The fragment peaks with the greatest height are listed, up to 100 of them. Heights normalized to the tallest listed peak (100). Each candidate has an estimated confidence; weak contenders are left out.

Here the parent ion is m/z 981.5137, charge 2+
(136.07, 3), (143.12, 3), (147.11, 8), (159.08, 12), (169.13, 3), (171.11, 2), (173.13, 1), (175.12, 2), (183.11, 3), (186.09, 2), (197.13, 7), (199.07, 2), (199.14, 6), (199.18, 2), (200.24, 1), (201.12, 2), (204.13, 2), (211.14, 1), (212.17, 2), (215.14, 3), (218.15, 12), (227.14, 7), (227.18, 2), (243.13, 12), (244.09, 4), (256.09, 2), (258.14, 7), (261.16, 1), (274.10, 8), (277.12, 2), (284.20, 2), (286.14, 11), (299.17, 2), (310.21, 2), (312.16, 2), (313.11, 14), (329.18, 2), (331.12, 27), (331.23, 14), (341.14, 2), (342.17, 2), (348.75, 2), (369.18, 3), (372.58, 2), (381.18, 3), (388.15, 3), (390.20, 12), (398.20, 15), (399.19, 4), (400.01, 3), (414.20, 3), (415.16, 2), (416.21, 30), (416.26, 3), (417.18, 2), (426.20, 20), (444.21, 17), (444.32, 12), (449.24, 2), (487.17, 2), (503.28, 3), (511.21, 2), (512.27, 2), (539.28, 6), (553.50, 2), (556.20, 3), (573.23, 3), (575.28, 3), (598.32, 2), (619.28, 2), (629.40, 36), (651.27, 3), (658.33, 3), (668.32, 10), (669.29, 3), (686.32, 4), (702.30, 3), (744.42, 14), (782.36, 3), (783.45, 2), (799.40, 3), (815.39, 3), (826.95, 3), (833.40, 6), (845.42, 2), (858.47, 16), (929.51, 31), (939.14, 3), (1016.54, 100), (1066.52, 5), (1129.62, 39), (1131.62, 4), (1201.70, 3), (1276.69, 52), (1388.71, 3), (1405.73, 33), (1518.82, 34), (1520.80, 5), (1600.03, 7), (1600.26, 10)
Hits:
1. SADGILEFISANDGQILAK, high, 99%
Molecular formula: C86H140N22O30
Theoretical neutral mass: 1961.0106 Da
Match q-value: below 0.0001
Species: Schistosoma mansoni
Ion assignments:
  143.12 int GI-CO
  147.11 y1
  159.08 b2
  171.11 int GI
  186.09 int AN
  199.18 int IL-CO
  201.12 y2-NH3
  215.14 int LE-CO
  218.15 y2
  227.18 int IL
  243.13 int LE
  244.09 int ADG
  256.09 b3-H2O
  261.16 int FI
  274.10 b3
  277.12 int EF
  284.20 int GIL
  286.14 int DGI
  299.17 int GQI
  313.11 b4-H2O
  331.12 b4
  331.23 y3
  388.15 int SAND
  390.20 int LEF
  414.20 int DGQI
  415.16 int NDGQ
  416.21 a5
  426.20 b5-H2O
  444.21 b5
  444.32 y4
  503.28 int ILEF
  539.28 b6-H2O
  629.40 y6
  668.32 b7-H2O
  744.42 y7
  815.39 b8-H2O
  833.40 b8
  858.47 y8
  929.51 y9
  1016.54 y10
  1129.62 y11
  1276.69 y12
  1388.71 y13-NH3
  1405.73 y13
  1518.82 y14

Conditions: Material from Schistosoma mansoni was analysed. Recorded for this sample: material: esophageal fragment; time: adult, 45 days after mouse infection. Protease for the digest: trypsin.